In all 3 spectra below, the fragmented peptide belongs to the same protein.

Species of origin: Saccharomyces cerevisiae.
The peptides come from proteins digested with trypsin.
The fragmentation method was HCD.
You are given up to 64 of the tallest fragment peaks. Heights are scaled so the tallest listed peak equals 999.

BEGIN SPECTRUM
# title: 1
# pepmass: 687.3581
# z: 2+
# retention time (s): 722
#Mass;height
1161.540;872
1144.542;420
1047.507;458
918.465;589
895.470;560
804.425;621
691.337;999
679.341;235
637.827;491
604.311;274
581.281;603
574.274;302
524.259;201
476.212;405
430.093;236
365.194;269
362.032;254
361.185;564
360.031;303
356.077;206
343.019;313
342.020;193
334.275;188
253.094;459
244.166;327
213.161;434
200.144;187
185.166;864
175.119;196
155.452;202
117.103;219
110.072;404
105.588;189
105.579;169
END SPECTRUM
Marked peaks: y1 +R (175.119); y3 +EG (361.185); y4 +D (476.212); y5 +K (604.311); y6 +S (691.337); y7 +L (804.425); y8 +N (918.465); y9 +E (1047.507); y9++ (524.259); y10 +N (1161.540); y10++ (581.281); y11++ +L (637.827); b2 +VL (213.161); y10-NH3 (1144.542); a2 (185.166)
Match: VLNENLSKDEGR (near certain)

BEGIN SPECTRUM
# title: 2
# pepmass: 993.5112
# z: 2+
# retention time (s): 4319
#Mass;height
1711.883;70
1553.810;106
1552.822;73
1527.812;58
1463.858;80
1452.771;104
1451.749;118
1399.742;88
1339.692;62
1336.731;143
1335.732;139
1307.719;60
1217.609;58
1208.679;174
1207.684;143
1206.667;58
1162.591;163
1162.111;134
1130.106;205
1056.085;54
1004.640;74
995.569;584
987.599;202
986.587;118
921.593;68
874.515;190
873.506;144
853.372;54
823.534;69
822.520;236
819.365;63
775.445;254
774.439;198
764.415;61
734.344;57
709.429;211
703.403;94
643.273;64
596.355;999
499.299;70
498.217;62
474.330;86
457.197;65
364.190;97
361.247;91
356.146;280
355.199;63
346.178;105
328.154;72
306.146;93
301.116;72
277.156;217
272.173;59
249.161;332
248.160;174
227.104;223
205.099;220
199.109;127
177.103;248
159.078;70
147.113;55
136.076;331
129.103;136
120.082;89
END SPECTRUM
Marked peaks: y1 +K (147.113); y2 +T (248.160); y3 +L (361.247); y4 +L (474.330); y6 +ND (703.403); y7 +A (774.439); y8 +V (873.506); y9 +L (986.587); y11 +GY (1206.667); y12 +E (1335.732); b2 +LY (277.156); b3 +S (364.190); y1-H2O (129.103); b3-H2O (346.178); b8-H2O (819.365); a2 (249.161); int(AND) (301.116); immonium Y (136.076); y12 13C (1336.731)
Match: LYSATDEGYLVANDLLTK (near certain)

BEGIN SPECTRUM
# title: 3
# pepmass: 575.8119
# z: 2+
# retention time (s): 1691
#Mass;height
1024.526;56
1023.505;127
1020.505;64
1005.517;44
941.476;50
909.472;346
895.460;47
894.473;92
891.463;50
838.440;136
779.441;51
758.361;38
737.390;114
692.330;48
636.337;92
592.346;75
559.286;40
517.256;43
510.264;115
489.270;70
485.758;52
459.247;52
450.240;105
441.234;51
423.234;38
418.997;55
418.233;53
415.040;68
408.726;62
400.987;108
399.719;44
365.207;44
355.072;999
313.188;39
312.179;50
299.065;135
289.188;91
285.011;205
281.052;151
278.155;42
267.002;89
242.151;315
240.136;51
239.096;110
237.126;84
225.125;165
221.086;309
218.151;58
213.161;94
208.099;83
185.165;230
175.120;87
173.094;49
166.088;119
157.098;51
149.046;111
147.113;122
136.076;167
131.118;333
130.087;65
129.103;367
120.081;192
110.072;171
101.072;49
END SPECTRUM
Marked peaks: y1 +K (147.113); y2 +A (218.151); y3 +A (289.188); y4 +E (418.233); y5 +A (489.270); y6 +F (636.337); y7 +T (737.390); y8 +T (838.440); y9 +A (909.472); b2 +LQ (242.151); b3 +A (313.188); y1-H2O (129.103); y1-NH3 (130.087); y9-H2O (891.463); y10-NH3 (1020.505); y10-H2O++ (510.264); b2-NH3 (225.125); immonium Q (101.072); immonium F (120.081)
Match: LQATTFAEAAK (near certain)

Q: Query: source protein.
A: Protein TOM71 (TOM71, P38825).

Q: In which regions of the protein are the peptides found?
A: VLNENLSKDEGR (247-258), LYSATDEGYLVANDLLTK (305-322), LQATTFAEAAK (601-611).

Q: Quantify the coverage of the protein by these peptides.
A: The protein has 639 residues and they cover 41 of them (6%).